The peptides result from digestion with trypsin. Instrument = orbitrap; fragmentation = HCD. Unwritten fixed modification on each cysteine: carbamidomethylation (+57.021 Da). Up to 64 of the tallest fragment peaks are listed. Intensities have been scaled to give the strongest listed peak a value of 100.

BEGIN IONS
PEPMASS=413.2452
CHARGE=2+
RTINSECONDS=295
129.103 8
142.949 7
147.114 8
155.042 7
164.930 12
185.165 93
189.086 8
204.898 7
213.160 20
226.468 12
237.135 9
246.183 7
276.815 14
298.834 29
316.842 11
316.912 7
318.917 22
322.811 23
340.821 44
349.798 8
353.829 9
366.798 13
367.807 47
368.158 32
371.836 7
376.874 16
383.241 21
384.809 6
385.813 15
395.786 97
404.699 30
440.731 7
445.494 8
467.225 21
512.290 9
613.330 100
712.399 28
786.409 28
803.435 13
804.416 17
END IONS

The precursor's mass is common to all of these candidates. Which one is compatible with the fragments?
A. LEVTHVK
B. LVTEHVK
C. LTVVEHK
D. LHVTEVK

B, i.e. LVTEHVK.

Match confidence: very strong, 99%
Assigned peaks: y1-H2O (129.103), y1 (147.114), a2 (185.165), b2 (213.160), y2 (246.183), int. TEH (368.158), y3 (383.241), int. VTEH (467.225), y4 (512.290), y5 (613.330), y6 (712.399)